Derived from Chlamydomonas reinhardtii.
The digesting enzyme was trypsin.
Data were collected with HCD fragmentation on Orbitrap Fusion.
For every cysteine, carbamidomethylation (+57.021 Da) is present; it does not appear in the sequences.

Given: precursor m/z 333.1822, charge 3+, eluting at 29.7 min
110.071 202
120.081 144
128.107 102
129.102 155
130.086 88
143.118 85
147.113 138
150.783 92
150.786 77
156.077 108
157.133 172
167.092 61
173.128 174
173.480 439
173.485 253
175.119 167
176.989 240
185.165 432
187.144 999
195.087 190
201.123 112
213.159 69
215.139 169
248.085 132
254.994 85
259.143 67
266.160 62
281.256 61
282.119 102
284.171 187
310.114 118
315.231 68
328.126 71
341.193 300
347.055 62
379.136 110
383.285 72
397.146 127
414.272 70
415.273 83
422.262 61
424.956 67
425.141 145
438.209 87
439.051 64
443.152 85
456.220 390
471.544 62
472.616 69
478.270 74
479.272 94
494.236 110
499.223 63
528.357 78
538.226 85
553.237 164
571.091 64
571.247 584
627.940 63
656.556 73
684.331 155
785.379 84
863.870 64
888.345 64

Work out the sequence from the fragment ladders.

The 3+ precursor ion, m/z 333.1822, has neutral mass 996.525 Da.

Start at 19.018 (water plus a proton) and follow the y series from the C-terminus:
y1 147.113: +128.095 = K
y2 284.171: +137.058 = H
y3 341.193: +57.022 = G
y4 456.220: +115.027 = maybe D
y5 571.247: +115.027 = D
y6 684.331: +113.084 = L/I
y7 785.379: +101.048 = T
Last y ion to MH+: 212.15 = perhaps L/I + V (order unknown)

Result: <gap 212.15>TLD<gap 115.027>GHK, incomplete where a mass is shown. L is written for L/I.

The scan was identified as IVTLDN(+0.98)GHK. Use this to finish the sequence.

- IV: calculated 212.152, observed 212.15
- N(+0.98): calculated 115.027, observed 115.027
Total: 996.524 Da calculated, 996.525 Da from the precursor.

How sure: 99%
Marked peaks: 110.071 is imm. H | 129.102 is y1-H2O | 130.086 is y1-NH3 | 147.113 is y1 | 185.165 is a2 | 213.159 is b2 | 266.160 is y2-H2O | 284.171 is y2 | 310.114 is int(N(+0.98)GH) | 341.193 is y3 | 425.141 is int(DN(+0.98)GH) | 438.209 is y4-H2O | 456.220 is y4 | 553.237 is y5-H2O | 571.247 is y5 | 684.331 is y6 | 785.379 is y7